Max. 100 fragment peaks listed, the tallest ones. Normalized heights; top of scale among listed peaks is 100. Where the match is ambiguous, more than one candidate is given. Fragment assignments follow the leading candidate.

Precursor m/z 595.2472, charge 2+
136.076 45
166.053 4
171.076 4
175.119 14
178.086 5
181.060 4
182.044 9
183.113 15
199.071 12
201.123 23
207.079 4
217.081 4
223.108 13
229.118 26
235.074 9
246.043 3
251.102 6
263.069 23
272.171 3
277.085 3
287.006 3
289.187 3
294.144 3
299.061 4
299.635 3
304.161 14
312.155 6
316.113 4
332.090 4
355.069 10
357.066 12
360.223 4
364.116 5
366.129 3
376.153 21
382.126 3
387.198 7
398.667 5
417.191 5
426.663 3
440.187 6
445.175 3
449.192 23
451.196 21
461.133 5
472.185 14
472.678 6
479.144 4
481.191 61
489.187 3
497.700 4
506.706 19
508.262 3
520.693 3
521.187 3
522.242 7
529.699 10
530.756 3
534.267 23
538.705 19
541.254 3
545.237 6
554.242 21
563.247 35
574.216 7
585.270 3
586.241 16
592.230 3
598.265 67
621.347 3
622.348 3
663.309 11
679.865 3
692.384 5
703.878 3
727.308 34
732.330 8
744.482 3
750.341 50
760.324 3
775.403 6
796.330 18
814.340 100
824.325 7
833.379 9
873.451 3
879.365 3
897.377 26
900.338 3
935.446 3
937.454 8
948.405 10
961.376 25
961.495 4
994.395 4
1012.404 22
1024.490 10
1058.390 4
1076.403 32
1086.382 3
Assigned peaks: 175.119 is y1 +R | 304.161 is y2 +E | 598.265 is y4 +YM | 299.635 is y4++ | 727.308 is y5 +E | 814.340 is y6 +S | 961.376 is y7 +M[+15.9949] | 481.191 is y7++ | 1076.403 is y8 +D | 538.705 is y8++ | 229.118 is b2 +LD | 376.153 is b3 +M[+15.9949] | 592.230 is b5 +SE | 417.191 is y3-H2O | 796.330 is y6-H2O | 398.667 is y6-H2O++ | 897.377 is y7-CH4SO | 449.192 is y7-CH4SO++ | 472.185 is y7-H2O++ | 472.678 is y7-NH3++ | 1012.404 is y8-CH4SO | 1058.390 is y8-H2O | 506.706 is y8-CH4SO++ | 529.699 is y8-H2O++ | 312.155 is b3-CH4SO | 445.175 is b4-H2O | 574.216 is b5-H2O | 201.123 is a2 | 563.247 is precursor-CH4SO++ | 586.241 is precursor-H2O++ | 199.071 is int. SE-H2O | 207.079 is int. M[+15.9949]S-CO | 217.081 is int. SE | 235.074 is int. M[+15.9949]S | 263.069 is int. DM[+15.9949] | 364.116 is int. M[+15.9949]SE | 479.144 is int. DM[+15.9949]SE | 136.076 is immonium Y
Likeliest peptide: LDM[+15.9949]SEYMER, probability 0.99
Modified residues: oxidation on M3
Elemental formula: C48H76N12O19S2
Theoretical neutral mass: 1188.4791 Da
Precursor error: +0.6 ppm
Explained intensity: 65%
Bonds covered: 7 of 8
Neutral mass: 1188.480 Da
Order not shown by the fragments: Y6-M7

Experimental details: This sample is of Chlamydomonas reinhardtii origin. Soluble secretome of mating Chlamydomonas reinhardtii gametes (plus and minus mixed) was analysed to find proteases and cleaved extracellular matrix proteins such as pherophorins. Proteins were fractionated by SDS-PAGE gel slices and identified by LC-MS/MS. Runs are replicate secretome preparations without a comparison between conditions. The digest was prepared with trypsin. What were the spectra measured on? Orbitrap Fusion.